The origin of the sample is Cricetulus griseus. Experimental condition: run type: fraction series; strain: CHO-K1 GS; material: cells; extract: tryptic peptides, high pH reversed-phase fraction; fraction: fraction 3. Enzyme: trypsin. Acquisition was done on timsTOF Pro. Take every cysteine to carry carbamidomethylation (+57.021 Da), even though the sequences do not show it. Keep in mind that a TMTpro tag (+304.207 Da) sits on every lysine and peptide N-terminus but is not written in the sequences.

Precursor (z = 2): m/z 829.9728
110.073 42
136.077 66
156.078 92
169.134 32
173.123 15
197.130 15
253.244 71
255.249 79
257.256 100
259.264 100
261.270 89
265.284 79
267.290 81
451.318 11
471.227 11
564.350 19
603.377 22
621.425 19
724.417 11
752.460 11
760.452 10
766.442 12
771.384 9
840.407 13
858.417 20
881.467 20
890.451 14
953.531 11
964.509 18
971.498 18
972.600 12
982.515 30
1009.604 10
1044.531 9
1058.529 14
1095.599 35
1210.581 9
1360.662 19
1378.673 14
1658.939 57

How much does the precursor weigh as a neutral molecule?
It is 1657.931 Da, since (m/z − 1.00728) × 2 gives that value.

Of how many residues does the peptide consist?
Number of residues: 12.

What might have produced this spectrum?
1) NLAYDTLPVVIH: 99%

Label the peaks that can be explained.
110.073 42 imm H
136.077 66 imm Y
156.078 92 y1
169.134 32 ?
173.123 15 ?
197.130 15 ?
253.244 71 ?
255.249 79 ?
257.256 100 ?
259.264 100 ?
261.270 89 ?
265.284 79 ?
267.290 81 ?
451.318 11 ?
471.227 11 ?
564.350 19 y5
603.377 22 b3
621.425 19 ?
724.417 11 ?
752.460 11 ?
760.452 10 ?
766.442 12 b4
771.384 9 ?
840.407 13 ?
858.417 20 ?
881.467 20 b5
890.451 14 ?
953.531 11 ?
964.509 18 b6-H2O
971.498 18 ?
972.600 12 ?
982.515 30 b6
1009.604 10 ?
1044.531 9 ?
1058.529 14 ?
1095.599 35 b7
1210.581 9 ?
1360.662 19 ?
1378.673 14 ?
1658.939 57 prec